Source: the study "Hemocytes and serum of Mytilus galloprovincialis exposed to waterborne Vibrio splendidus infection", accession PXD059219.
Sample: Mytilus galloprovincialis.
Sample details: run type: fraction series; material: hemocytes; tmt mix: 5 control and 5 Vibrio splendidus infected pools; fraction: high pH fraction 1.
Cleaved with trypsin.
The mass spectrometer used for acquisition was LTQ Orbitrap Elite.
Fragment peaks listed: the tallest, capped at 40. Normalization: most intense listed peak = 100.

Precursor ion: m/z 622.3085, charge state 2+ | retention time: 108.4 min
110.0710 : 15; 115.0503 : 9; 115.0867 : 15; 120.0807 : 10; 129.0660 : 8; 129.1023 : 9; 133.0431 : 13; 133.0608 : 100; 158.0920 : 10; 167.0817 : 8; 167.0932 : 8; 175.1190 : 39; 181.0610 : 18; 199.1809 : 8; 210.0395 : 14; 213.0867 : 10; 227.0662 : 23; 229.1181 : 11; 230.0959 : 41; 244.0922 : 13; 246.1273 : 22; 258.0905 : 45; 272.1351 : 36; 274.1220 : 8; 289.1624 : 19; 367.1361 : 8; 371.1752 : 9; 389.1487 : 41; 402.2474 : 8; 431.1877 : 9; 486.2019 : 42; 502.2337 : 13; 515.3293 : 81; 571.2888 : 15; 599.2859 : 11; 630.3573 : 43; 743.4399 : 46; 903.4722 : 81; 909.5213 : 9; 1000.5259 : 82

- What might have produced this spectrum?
  DQPC(+57.02)LDLINR (0.99)

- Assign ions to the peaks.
  y8 (1000.5259); y4 (515.3293); y7 (903.4722); y6 (743.4399); int(PC(+57.02)) (258.0905); y5 (630.3573); int(PC(+57.02)LD) (486.2019); int(C(+57.02)LD) (389.1487); int(PC(+57.02)-CO) (230.0959); y1 (175.1190); y2-NH3 (272.1351); b2-NH3 (227.0662); int(C(+57.02)L-CO) (246.1273); y2 (289.1624); immonium C(cam) (133.0431); int(C(+57.02)LDL) (502.2337); b2 (244.0922); int(PC(+57.02)LDL) (599.2859); int(LD) (229.1181); y1-NH3 (158.0920); int(PC(+57.02)L) (371.1752); int(C(+57.02)L) (274.1220); y3 (402.2474)

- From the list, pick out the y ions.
  y1, y2, y3, y4, y5, y6, y7 and y8.

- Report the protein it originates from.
  Rab GDP dissociation inhibitor (MGAL_10B006587, A0A8B6BG90), residues 198 to 207.

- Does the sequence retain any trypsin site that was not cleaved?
  The peptide contains none.

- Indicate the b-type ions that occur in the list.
  b2.